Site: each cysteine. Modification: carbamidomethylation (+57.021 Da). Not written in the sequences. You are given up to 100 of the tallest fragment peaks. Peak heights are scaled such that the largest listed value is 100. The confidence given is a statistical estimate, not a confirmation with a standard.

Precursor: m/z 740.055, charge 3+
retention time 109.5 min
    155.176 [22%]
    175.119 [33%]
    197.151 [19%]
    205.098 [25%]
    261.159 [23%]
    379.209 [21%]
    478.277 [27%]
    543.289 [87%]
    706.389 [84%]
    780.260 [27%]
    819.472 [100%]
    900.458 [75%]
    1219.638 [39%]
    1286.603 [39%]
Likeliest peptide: DRGLTPPYVDDGLLEVVGFR
Estimated probability: 90%
Could also be: n/a
Backbone bonds with an ion: 9 of 19
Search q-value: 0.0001
From protein: Diacylglycerol kinase (KK1_018644, A0A151TAJ4)
Labelled peaks:
| m/z | ion |
|---|---|
| 175.12 | y1 |
| 205.10 | int. GF |
| 379.21 | y3 |
| 478.28 | y4 |
| 543.29 | b5 |
| 706.39 | y6 |
| 819.47 | y7 |
| 900.46 | b8 |
| 1219.64 | y11 |
| 1286.60 | b12 |

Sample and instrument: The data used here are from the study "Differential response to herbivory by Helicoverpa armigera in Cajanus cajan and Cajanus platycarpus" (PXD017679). Source species: Cajanus cajan. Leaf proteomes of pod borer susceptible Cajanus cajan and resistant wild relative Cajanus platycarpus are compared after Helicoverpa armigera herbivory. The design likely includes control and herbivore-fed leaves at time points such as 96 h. Sample conditions: material: leaf. Peptides were generated by digestion with trypsin. Spectra were acquired on Q Exactive HF.